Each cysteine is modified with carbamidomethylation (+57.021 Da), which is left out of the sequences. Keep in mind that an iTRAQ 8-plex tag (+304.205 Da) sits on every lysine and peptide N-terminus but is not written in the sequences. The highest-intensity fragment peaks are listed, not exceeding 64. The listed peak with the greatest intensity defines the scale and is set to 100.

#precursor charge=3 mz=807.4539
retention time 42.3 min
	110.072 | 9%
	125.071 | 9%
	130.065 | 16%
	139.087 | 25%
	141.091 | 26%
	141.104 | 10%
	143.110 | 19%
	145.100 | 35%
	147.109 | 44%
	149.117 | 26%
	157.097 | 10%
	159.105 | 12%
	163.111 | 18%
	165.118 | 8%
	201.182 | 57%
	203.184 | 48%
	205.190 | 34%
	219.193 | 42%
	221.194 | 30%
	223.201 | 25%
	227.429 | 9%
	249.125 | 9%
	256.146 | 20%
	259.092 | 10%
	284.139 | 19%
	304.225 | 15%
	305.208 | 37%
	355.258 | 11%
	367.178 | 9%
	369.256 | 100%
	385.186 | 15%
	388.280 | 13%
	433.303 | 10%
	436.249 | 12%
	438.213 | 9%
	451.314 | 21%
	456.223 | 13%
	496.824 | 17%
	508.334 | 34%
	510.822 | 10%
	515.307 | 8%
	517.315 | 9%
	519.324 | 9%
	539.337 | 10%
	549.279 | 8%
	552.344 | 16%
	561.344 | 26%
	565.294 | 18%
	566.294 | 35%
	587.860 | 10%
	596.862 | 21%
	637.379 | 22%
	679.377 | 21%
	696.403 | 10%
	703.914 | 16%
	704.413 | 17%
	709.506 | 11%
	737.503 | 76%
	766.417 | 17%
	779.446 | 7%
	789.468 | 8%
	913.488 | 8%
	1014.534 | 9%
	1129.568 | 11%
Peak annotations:
451.314  y1 +K
508.334  y2 +G
637.379  y3 +E
766.417  y4 +E
913.488  y5 +F
1014.534  y6 +T
1129.568  y7 +D
737.503  b1 +K
369.256  b1^2
510.822  b3^2 +PW
561.344  b4^2 +T
596.862  b5^2 +A
703.914  b7^2 +VD
433.303  y1-18
552.344  b4-18^2
587.860  b5-18^2
709.506  a1
385.186  PWT internal
456.223  PWTA internal
305.208  tag ion
704.413  b7^2 13C
Leading candidate: KPWTAVDTFEEGK, probability 99%
Modifications: only the fixed ones
Formula: C90[13C]21H174N25[15N]3O31
Backbone bonds with an ion: 11 of 12

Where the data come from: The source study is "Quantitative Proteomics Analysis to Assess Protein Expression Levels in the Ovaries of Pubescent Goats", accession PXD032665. Species sampled: Capra hircus. Sample conditions: strain: Anhui white goat; material: ovary; itraq mix: prepubertal and pubertal ovaries. Enzyme: trypsin. Acquired on Q Exactive HF.